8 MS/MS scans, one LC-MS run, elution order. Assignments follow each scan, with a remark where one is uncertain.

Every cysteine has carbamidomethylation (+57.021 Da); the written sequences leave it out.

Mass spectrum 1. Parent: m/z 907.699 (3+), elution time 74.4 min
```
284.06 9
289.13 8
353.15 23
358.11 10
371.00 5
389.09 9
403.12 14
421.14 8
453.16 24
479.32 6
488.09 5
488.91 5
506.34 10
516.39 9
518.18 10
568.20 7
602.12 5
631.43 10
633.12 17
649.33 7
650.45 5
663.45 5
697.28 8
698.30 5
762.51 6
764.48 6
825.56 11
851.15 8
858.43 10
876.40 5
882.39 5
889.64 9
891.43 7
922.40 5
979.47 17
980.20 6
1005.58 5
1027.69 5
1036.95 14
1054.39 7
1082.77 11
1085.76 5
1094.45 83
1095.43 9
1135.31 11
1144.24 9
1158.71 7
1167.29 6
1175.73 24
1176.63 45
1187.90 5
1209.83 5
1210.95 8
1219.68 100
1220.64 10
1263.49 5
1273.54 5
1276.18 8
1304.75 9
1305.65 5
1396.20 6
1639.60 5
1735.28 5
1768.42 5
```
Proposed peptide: LGLSYDDDEEEEEDEKQEDM[+15.9949]MR (about even, 55%); else LGLSYDDDEEEEEDEKQEDMM[+15.9949]R (about even, 45%)
Same sequence; the site is what is uncertain.
Measured neutral mass: 2720.075 Da
Explained peaks for the first candidate:
```
284.06 9 [b3]
289.13 8 [y2-NH3]
353.15 23 [b4-H2O]
358.11 10 [?]
371.00 5 [?]
389.09 9 [?]
403.12 14 [?]
421.14 8 [?]
453.16 24 [y3]
479.32 6 [?]
488.09 5 [?]
488.91 5 [?]
506.34 10 [a5]
516.39 9 [b5-H2O]
518.18 10 [?]
568.20 7 [y4]
602.12 5 [?]
631.43 10 [b6-H2O]
633.12 17 [?]
649.33 7 [b6]
650.45 5 [?]
663.45 5 [?]
697.28 8 [y5]
698.30 5 [?]
762.51 6 [?]
764.48 6 [b7]
825.56 11 [y6]
851.15 8 [y20+++]
858.43 10 [?]
876.40 5 [?]
882.39 5 [?]
889.64 9 [?]
891.43 7 [?]
922.40 5 [?]
979.47 17 [y15++]
980.20 6 [?]
1005.58 5 [?]
1027.69 5 [?]
1036.95 14 [y16++]
1054.39 7 [?]
1082.77 11 [y8]
1085.76 5 [?]
1094.45 83 [y17++]
1095.43 9 [?]
1135.31 11 [b19++]
1144.24 9 [?]
1158.71 7 [?]
1167.29 6 [?]
1175.73 24 [?]
1176.63 45 [?]
1187.90 5 [?]
1209.83 5 [?]
1210.95 8 [?]
1219.68 100 [y19++]
1220.64 10 [?]
1263.49 5 [?]
1273.54 5 [?]
1276.18 8 [y20++]
1304.75 9 [y21++]
1305.65 5 [?]
1396.20 6 [?]
1639.60 5 [b14]
1735.28 5 [?]
1768.42 5 [?]
```

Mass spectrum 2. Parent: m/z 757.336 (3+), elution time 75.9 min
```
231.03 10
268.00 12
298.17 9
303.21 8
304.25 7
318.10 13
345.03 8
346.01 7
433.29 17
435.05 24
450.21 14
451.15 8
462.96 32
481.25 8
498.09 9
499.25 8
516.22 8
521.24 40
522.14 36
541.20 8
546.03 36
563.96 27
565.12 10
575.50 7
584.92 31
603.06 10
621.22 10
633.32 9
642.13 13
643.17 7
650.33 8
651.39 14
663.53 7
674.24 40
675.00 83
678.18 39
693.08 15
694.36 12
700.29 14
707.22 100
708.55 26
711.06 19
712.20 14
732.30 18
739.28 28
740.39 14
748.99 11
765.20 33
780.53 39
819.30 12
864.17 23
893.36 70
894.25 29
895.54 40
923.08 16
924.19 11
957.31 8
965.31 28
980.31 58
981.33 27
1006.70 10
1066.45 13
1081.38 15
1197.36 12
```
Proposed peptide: EMGYTEPDPRDDLSGM[+15.9949]DVAR (highly likely, 90%)
Modifications: oxidation on M16
Explained intensity: 13%
Measured neutral mass: 2268.986 Da
Explained peaks:
```
231.03 10 [?]
268.00 12 [?]
298.17 9 [?]
303.21 8 [?]
304.25 7 [?]
318.10 13 [b3]
345.03 8 [y3]
346.01 7 [?]
433.29 17 [?]
435.05 24 [?]
450.21 14 [y12+++]
451.15 8 [?]
462.96 32 [?]
481.25 8 [b4]
498.09 9 [?]
499.25 8 [?]
516.22 8 [?]
521.24 40 [?]
522.14 36 [?]
541.20 8 [?]
546.03 36 [?]
563.96 27 [?]
565.12 10 [?]
575.50 7 [?]
584.92 31 [?]
603.06 10 [?]
621.22 10 [?]
633.32 9 [?]
642.13 13 [?]
643.17 7 [?]
650.33 8 [?]
651.39 14 [?]
663.53 7 [?]
674.24 40 [y12++]
675.00 83 [?]
678.18 39 [?]
693.08 15 [?]
694.36 12 [?]
700.29 14 [?]
707.22 100 [?]
708.55 26 [?]
711.06 19 [?]
712.20 14 [?]
732.30 18 [y13++]
739.28 28 [?]
740.39 14 [?]
748.99 11 [?]
765.20 33 [?]
780.53 39 [y14++]
819.30 12 [?]
864.17 23 [?]
893.36 70 [?]
894.25 29 [?]
895.54 40 [y16++]
923.08 16 [?]
924.19 11 [?]
957.31 8 [?]
965.31 28 [?]
980.31 58 [?]
981.33 27 [?]
1006.70 10 [?]
1066.45 13 [?]
1081.38 15 [?]
1197.36 12 [?]
```

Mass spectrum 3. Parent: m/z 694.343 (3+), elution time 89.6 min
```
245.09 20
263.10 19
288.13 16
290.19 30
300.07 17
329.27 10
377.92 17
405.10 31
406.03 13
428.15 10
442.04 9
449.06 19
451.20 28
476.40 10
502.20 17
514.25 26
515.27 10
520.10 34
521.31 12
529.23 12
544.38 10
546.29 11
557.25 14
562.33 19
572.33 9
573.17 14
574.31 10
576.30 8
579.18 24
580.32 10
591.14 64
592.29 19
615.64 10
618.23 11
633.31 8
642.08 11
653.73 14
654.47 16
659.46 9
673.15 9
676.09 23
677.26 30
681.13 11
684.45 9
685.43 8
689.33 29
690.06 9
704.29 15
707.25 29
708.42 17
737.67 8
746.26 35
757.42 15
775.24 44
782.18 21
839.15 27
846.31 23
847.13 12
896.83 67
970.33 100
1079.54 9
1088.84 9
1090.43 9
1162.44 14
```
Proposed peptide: AAFDDAIAARENEQQYIR (almost certain, 99%)
Modifications: none
Explained intensity: 57%
Measured neutral mass: 2080.007 Da
Explained peaks:
```
245.09 20 [?]
263.10 19 [?]
288.13 16 [y2]
290.19 30 [y4++ or b3]
300.07 17 [?]
329.27 10 [?]
377.92 17 [?]
405.10 31 [b4]
406.03 13 [?]
428.15 10 [?]
442.04 9 [?]
449.06 19 [?]
451.20 28 [y3]
476.40 10 [?]
502.20 17 [?]
514.25 26 [?]
515.27 10 [?]
520.10 34 [b5]
521.31 12 [?]
529.23 12 [?]
544.38 10 [?]
546.29 11 [?]
557.25 14 [?]
562.33 19 [?]
572.33 9 [?]
573.17 14 [b6-H2O]
574.31 10 [?]
576.30 8 [?]
579.18 24 [y4]
580.32 10 [y4 M+1]
591.14 64 [b6]
592.29 19 [b6 M+1]
615.64 10 [?]
618.23 11 [y9++]
633.31 8 [?]
642.08 11 [?]
653.73 14 [y10++]
654.47 16 [?]
659.46 9 [?]
673.15 9 [?]
676.09 23 [?]
677.26 30 [?]
681.13 11 [?]
684.45 9 [?]
685.43 8 [?]
689.33 29 [y11++ or y5-H2O]
690.06 9 [?]
704.29 15 [b7]
707.25 29 [y5]
708.42 17 [y5 M+1]
737.67 8 [?]
746.26 35 [y12++]
757.42 15 [?]
775.24 44 [b8]
782.18 21 [?]
839.15 27 [y14++]
846.31 23 [b9]
847.13 12 [b9 M+1]
896.83 67 [y15++]
970.33 100 [y16++]
1079.54 9 [y8]
1088.84 9 [?]
1090.43 9 [?]
1162.44 14 [?]
```

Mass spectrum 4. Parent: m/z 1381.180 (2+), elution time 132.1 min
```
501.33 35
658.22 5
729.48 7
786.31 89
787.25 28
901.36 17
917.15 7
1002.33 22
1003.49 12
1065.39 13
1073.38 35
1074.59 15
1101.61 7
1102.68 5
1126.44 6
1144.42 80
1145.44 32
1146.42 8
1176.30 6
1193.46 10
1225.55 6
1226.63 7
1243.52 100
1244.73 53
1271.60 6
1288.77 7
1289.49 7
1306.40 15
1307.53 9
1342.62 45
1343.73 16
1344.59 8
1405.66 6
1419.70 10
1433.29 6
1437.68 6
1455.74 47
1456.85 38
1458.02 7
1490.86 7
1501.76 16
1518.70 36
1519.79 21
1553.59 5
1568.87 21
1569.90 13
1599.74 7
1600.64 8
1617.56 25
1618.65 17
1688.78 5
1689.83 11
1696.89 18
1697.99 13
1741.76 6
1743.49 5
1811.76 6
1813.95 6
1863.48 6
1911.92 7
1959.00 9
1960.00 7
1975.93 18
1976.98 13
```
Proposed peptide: NM[+15.9949]ITGAAQM[+15.9949]DGAILVVAATDGPMPQTR (almost certain, 99%)
Modifications: oxidation on M2 and oxidation on M9
Explained intensity: 80%
Measured neutral mass: 2760.345 Da
Explained peaks:
```
501.33 35 [y4]
658.22 5 [b7-NH3]
729.48 7 [y6]
786.31 89 [y7]
787.25 28 [y7 M+1]
901.36 17 [y8]
917.15 7 [?]
1002.33 22 [y9]
1003.49 12 [y9 M+1]
1065.39 13 [b10]
1073.38 35 [y10]
1074.59 15 [?]
1101.61 7 [?]
1102.68 5 [?]
1126.44 6 [y11-H2O]
1144.42 80 [y11]
1145.44 32 [y11 M+1]
1146.42 8 [?]
1176.30 6 [b12-NH3]
1193.46 10 [b12]
1225.55 6 [y12-H2O]
1226.63 7 [y12-NH3]
1243.52 100 [y12]
1244.73 53 [?]
1271.60 6 [?]
1288.77 7 [?]
1289.49 7 [b13-NH3]
1306.40 15 [b13]
1307.53 9 [b13 M+1]
1342.62 45 [y13]
1343.73 16 [y13 M+1]
1344.59 8 [?]
1405.66 6 [?]
1419.70 10 [b14]
1433.29 6 [?]
1437.68 6 [y14-H2O]
1455.74 47 [y14]
1456.85 38 [y14 M+1]
1458.02 7 [?]
1490.86 7 [?]
1501.76 16 [b15-NH3]
1518.70 36 [b15]
1519.79 21 [b15 M+1]
1553.59 5 [?]
1568.87 21 [y15]
1569.90 13 [y15 M+1]
1599.74 7 [b16-H2O]
1600.64 8 [b16-NH3]
1617.56 25 [?]
1618.65 17 [?]
1688.78 5 [b17]
1689.83 11 [?]
1696.89 18 [y17]
1697.99 13 [y17 M+1]
1741.76 6 [b18-H2O]
1743.49 5 [?]
1811.76 6 [y18]
1813.95 6 [?]
1863.48 6 [?]
1911.92 7 [?]
1959.00 9 [y19]
1960.00 7 [y19 M+1]
1975.93 18 [b20]
1976.98 13 [b20 M+1]
```

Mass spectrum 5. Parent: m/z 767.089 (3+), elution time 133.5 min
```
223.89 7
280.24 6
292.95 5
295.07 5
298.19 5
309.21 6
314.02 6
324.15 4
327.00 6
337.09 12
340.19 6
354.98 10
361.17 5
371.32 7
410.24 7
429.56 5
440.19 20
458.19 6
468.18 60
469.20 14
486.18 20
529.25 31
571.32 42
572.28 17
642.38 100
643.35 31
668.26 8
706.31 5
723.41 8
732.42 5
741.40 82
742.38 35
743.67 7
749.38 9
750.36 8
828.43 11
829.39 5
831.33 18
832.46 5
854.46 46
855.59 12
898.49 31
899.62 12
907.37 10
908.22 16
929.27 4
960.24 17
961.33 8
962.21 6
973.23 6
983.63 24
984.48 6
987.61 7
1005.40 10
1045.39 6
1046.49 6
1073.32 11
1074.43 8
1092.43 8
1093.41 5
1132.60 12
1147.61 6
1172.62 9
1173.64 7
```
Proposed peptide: GPSIMPGGQKEAYELVAPILTK (highly likely, 90%)
Modifications: none
Explained intensity: 62%
Measured neutral mass: 2298.245 Da
Explained peaks:
```
223.89 7 [?]
280.24 6 [?]
292.95 5 [?]
295.07 5 [?]
298.19 5 [?]
309.21 6 [?]
314.02 6 [?]
324.15 4 [?]
327.00 6 [?]
337.09 12 [b4-H2O]
340.19 6 [?]
354.98 10 [?]
361.17 5 [y3]
371.32 7 [y7++]
410.24 7 [?]
429.56 5 [?]
440.19 20 [?]
458.19 6 [a5]
468.18 60 [b5-H2O]
469.20 14 [b5-H2O M+1]
486.18 20 [b5]
529.25 31 [?]
571.32 42 [y5]
572.28 17 [y5 M+1]
642.38 100 [y6]
643.35 31 [y6 M+1]
668.26 8 [?]
706.31 5 [?]
723.41 8 [b14++ or y7-H2O]
732.42 5 [?]
741.40 82 [y7]
742.38 35 [y7 M+1]
743.67 7 [?]
749.38 9 [?]
750.36 8 [?]
828.43 11 [?]
829.39 5 [?]
831.33 18 [?]
832.46 5 [?]
854.46 46 [y8]
855.59 12 [y8 M+1]
898.49 31 [y17-H2O++]
899.62 12 [?]
907.37 10 [y17++]
908.22 16 [?]
929.27 4 [?]
960.24 17 [?]
961.33 8 [?]
962.21 6 [?]
973.23 6 [y18++]
983.63 24 [y9]
984.48 6 [y9 M+1]
987.61 7 [?]
1005.40 10 [?]
1045.39 6 [?]
1046.49 6 [?]
1073.32 11 [y20++]
1074.43 8 [?]
1092.43 8 [?]
1093.41 5 [?]
1132.60 12 [?]
1147.61 6 [?]
1172.62 9 [?]
1173.64 7 [?]
```

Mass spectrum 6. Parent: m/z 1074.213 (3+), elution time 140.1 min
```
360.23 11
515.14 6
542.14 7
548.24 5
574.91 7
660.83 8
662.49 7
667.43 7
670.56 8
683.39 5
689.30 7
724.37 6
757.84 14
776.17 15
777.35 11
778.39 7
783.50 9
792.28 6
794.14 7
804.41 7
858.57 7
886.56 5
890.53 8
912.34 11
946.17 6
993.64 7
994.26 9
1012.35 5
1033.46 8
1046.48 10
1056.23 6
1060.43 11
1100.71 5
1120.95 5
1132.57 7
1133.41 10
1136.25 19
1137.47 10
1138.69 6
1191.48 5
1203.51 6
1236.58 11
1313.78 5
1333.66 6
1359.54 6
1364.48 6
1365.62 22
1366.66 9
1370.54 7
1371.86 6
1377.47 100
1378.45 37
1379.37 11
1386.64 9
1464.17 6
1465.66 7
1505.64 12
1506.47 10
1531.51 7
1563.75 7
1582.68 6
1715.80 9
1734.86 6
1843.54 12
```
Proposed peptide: NTNFEDAKVLAEQALAQPTTDELM[+15.9949]TLVNK (highly likely, 90%)
Modifications: oxidation on M24
Explained intensity: 42%
Measured neutral mass: 3219.617 Da
Explained peaks:
```
360.23 11 [y3]
515.14 6 [?]
542.14 7 [?]
548.24 5 [?]
574.91 7 [?]
660.83 8 [?]
662.49 7 [?]
667.43 7 [?]
670.56 8 [?]
683.39 5 [?]
689.30 7 [y12++]
724.37 6 [?]
757.84 14 [b14-NH3++ or b14-H2O++]
776.17 15 [?]
777.35 11 [?]
778.39 7 [?]
783.50 9 [?]
792.28 6 [b7]
794.14 7 [?]
804.41 7 [?]
858.57 7 [b16++]
886.56 5 [?]
890.53 8 [?]
912.34 11 [?]
946.17 6 [?]
993.64 7 [?]
994.26 9 [?]
1012.35 5 [?]
1033.46 8 [?]
1046.48 10 [?]
1056.23 6 [?]
1060.43 11 [y9-H2O]
1100.71 5 [?]
1120.95 5 [?]
1132.57 7 [b10]
1133.41 10 [?]
1136.25 19 [?]
1137.47 10 [?]
1138.69 6 [?]
1191.48 5 [?]
1203.51 6 [b11]
1236.58 11 [?]
1313.78 5 [?]
1333.66 6 [?]
1359.54 6 [y12-H2O]
1364.48 6 [?]
1365.62 22 [b25-H2O++]
1366.66 9 [?]
1370.54 7 [?]
1371.86 6 [?]
1377.47 100 [y12]
1378.45 37 [y12 M+1]
1379.37 11 [?]
1386.64 9 [?]
1464.17 6 [?]
1465.66 7 [?]
1505.64 12 [y13]
1506.47 10 [y13 M+1]
1531.51 7 [b14]
1563.75 7 [?]
1582.68 6 [?]
1715.80 9 [b16]
1734.86 6 [?]
1843.54 12 [?]
```

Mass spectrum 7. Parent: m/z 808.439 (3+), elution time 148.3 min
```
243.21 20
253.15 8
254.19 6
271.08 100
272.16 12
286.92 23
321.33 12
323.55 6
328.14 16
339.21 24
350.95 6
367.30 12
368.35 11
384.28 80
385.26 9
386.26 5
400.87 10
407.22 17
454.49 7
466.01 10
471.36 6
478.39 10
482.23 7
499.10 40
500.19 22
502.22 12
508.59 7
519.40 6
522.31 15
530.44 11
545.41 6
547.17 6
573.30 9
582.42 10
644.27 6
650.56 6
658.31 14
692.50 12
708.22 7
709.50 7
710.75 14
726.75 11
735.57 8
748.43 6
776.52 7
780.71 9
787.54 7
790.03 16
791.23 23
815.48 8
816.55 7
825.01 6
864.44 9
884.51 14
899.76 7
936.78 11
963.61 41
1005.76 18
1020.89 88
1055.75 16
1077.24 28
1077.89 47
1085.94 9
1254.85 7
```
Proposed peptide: GNVIDPLDMVDGISLPELLEKR (highly likely, 90%)
Modifications: none
Explained intensity: 43%
Measured neutral mass: 2422.295 Da
Explained peaks:
```
243.21 20 [a3]
253.15 8 [b3-H2O]
254.19 6 [?]
271.08 100 [b3]
272.16 12 [?]
286.92 23 [?]
321.33 12 [?]
323.55 6 [?]
328.14 16 [?]
339.21 24 [?]
350.95 6 [?]
367.30 12 [?]
368.35 11 [?]
384.28 80 [b4]
385.26 9 [b4 M+1]
386.26 5 [?]
400.87 10 [?]
407.22 17 [?]
454.49 7 [?]
466.01 10 [?]
471.36 6 [?]
478.39 10 [b9++]
482.23 7 [b5-NH3]
499.10 40 [b5]
500.19 22 [?]
502.22 12 [?]
508.59 7 [?]
519.40 6 [?]
522.31 15 [?]
530.44 11 [?]
545.41 6 [y4]
547.17 6 [?]
573.30 9 [?]
582.42 10 [?]
644.27 6 [?]
650.56 6 [?]
658.31 14 [y5]
692.50 12 [?]
708.22 7 [?]
709.50 7 [b7]
710.75 14 [?]
726.75 11 [?]
735.57 8 [?]
748.43 6 [?]
776.52 7 [?]
780.71 9 [?]
787.54 7 [y6]
790.03 16 [?]
791.23 23 [?]
815.48 8 [?]
816.55 7 [?]
825.01 6 [?]
864.44 9 [?]
884.51 14 [y7]
899.76 7 [?]
936.78 11 [?]
963.61 41 [?]
1005.76 18 [?]
1020.89 88 [y18++]
1055.75 16 [?]
1077.24 28 [y19++]
1077.89 47 [?]
1085.94 9 [?]
1254.85 7 [y11]
```

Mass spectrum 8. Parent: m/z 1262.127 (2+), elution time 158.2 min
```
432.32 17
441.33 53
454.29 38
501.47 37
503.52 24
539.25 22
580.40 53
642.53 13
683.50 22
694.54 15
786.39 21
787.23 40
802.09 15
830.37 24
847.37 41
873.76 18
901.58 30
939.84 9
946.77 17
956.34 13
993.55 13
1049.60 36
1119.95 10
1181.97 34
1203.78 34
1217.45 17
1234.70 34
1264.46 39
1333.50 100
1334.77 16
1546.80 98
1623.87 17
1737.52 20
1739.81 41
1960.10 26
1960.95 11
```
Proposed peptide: VMSM[+15.9949]VDSVLLVVDAFDGPMPQTR (about even, 45%); else VM[+15.9949]SMVDSVLLVVDAFDGPMPQTR (about even, 45%)
Same sequence; the site is what is uncertain.
Measured neutral mass: 2522.239 Da
Explained peaks for the first candidate:
```
432.32 17 [?]
441.33 53 [?]
454.29 38 [?]
501.47 37 [y4]
503.52 24 [?]
539.25 22 [?]
580.40 53 [?]
642.53 13 [?]
683.50 22 [?]
694.54 15 [?]
786.39 21 [y7]
787.23 40 [?]
802.09 15 [?]
830.37 24 [y15++]
847.37 41 [b8-H2O]
873.76 18 [?]
901.58 30 [y8]
939.84 9 [?]
946.77 17 [?]
956.34 13 [?]
993.55 13 [?]
1049.60 36 [?]
1119.95 10 [?]
1181.97 34 [?]
1203.78 34 [y22-H2O++]
1217.45 17 [?]
1234.70 34 [y11]
1264.46 39 [?]
1333.50 100 [y12]
1334.77 16 [?]
1546.80 98 [?]
1623.87 17 [?]
1737.52 20 [?]
1739.81 41 [?]
1960.10 26 [y18]
1960.95 11 [y18 M+1]
```

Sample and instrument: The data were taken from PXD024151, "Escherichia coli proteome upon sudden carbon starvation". Organism of origin: Escherichia coli. The study compares the proteome of Escherichia coli in exponential growth in LB with cells that were suddenly shifted to carbon-free M9 salts for 4 hours. Each condition has two biological replicates, analysed label-free. Cells lysed in urea/SDS with bead beating, reduced, alkylated, S-trap trypsin digestion, C18 desalting; nano reversed-phase C18 LC, 150 min gradient, LTQ Orbitrap Elite data-dependent top-20 CID. Conditions of this sample: material: cells. enzyme=trypsin. Peptides were fragmented with CID and the spectra were recorded on LTQ Orbitrap Elite. The fragment scans are low resolution (about ±0.5 m/z).